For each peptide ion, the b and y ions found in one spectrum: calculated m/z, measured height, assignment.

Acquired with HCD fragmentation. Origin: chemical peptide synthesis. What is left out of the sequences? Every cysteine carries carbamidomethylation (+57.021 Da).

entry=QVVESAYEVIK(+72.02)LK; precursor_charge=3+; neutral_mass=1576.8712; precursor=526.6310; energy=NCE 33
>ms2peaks
147.113 183 "y1"
228.134 257 "b2"
260.197 344 "y2"
287.202 57 "y4^2+"
327.203 120 "b3"
336.736 43 "y5^2+"
456.245 127 "b4"
460.313 898 "y3"
518.308 57 "y8^2+"
543.277 59 "b5"
573.397 1000 "y4"
614.314 198 "b6"
672.465 701 "y5"
725.414 117 "y12^2+"
777.378 67 "b7"
801.508 502 "y6"
906.420 84 "b8"
964.571 130 "y7"
1122.641 26 "y9"

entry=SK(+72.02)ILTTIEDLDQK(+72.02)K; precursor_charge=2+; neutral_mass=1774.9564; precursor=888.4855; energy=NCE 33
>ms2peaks
147.113 152 "y1"
288.155 1000 "b2"
347.229 130 "y2"
401.239 523 "b3"
475.287 125 "y3"
514.324 65 "b4"
590.314 132 "y4"
703.398 135 "y5"
818.425 95 "y6"
947.468 175 "y7"
1060.552 115 "y8"
1073.573 58 "b9"
1161.600 171 "y9"
1262.647 294 "y10"
1375.731 254 "y11"
1488.816 95 "y12"

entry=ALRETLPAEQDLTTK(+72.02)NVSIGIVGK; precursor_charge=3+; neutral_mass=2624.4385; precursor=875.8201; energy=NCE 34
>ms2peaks
147.113 570 "y1"
185.128 77 "b2"
204.134 435 "y2"
303.203 416 "y3"
391.232 42 "b7^2+"
416.287 83 "y4"
473.308 405 "y5"
491.272 50 "b9^2+"
571.320 121 "b5"
586.392 94 "y6"
612.815 118 "b11^2+"
673.424 389 "y7"
684.404 1000 "b6"
719.880 54 "b13^2+"
772.493 125 "y8"
852.494 337 "b8"
886.536 377 "y9"
981.536 473 "b9"
1086.652 124 "y10"
1109.595 105 "b10"
1187.699 246 "y11"
1224.622 624 "b11"
1288.747 269 "y12"
1337.706 140 "b12"
1438.754 108 "b13"
1539.801 73 "b14"

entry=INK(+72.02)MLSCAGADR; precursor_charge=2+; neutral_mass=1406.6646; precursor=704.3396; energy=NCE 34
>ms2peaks
175.119 377 "y1"
228.134 171 "b2"
290.146 54 "y2"
361.183 38 "y3"
418.204 185 "y4"
428.250 1000 "b3"
489.242 208 "y5"
559.291 116 "b4"
672.375 31 "b5"

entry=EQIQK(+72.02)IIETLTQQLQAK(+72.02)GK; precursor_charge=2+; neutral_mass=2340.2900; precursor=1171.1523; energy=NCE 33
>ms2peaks
147.113 245 "y1"
204.134 496 "y2"
258.108 821 "b2"
371.193 297 "b3"
404.250 939 "y3"
475.287 1000 "y4"
499.251 150 "b4"
603.346 553 "y5"
699.367 675 "b5"
716.430 662 "y6"
812.451 443 "b6"
813.441 299 "b13^2+"
844.489 416 "y7"
972.547 305 "y8"
1073.595 889 "y9"
1186.679 469 "y10"
1287.727 669 "y11"
1416.769 848 "y12"
1529.853 730 "y13"
1642.937 346 "y14"
1843.053 235 "y15"

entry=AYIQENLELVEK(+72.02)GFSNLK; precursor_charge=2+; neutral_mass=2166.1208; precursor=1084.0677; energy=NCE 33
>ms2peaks
147.113 136 "y1"
235.108 1000 "b2"
260.197 104 "y2"
348.192 263 "b3"
374.240 204 "y3"
461.272 423 "y4"
476.250 95 "b4"
605.293 113 "b5"
608.340 213 "y5"
665.362 819 "y6"
719.336 69 "b6"
832.420 135 "b7"
865.478 618 "y7"
961.463 96 "b8"
994.520 856 "y8"
1074.547 54 "b9"
1093.589 644 "y9"
1206.673 625 "y10"
1335.715 604 "y11"
1448.800 222 "y12"
1562.842 252 "y13"
1691.885 154 "y14"
1819.944 38 "y15"